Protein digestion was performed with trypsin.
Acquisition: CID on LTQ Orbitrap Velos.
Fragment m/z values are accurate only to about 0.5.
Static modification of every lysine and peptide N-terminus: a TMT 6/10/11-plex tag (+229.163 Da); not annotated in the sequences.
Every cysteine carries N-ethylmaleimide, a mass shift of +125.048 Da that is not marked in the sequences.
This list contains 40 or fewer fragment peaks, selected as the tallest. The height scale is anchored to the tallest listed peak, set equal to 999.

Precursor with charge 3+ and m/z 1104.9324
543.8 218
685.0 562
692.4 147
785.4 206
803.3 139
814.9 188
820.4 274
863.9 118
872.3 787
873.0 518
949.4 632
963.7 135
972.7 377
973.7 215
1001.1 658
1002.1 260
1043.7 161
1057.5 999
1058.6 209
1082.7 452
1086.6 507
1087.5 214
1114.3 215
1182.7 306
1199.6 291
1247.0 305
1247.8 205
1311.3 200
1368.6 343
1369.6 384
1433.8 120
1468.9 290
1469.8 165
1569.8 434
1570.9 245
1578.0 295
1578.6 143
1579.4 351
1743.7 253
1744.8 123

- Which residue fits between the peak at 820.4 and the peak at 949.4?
  The gap is 129.0, which matches glutamate (E), residue mass 129.0.

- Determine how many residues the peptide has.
  It has 22 residues.

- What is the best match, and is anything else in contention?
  {"FYQNNKDFIDSLGLLHEQNMAK": "99%"}

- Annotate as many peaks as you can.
  y7++ at 543.8, b7++ at 685.0, y4 at 692.4, y12++ at 785.4, y5-NH3 at 803.3, b9++ at 814.9, y5 at 820.4, b10++ at 872.3, y6 at 949.4, b12++ at 972.7, b13++ at 1001.1, b14++ at 1057.5, y7 at 1086.6, y7 13C at 1087.5, b15++ at 1114.3, b16++ at 1182.7, y8 at 1199.6, b17++ at 1247.0, b18++ at 1311.3, b7 or b19++ at 1368.6, y10 at 1369.6, b20++ at 1433.8, y21++ at 1468.9, y12 at 1569.8, y12 13C at 1570.9, b10 at 1743.7, b10 13C at 1744.8

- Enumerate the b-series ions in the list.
  b7, b9, b10, b12, b13, b14, b15, b16, b17, b18 and b20.

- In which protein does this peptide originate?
  Eukaryotic translation initiation factor 3 subunit M (Eif3m, Q99JX4), residues 255 to 276.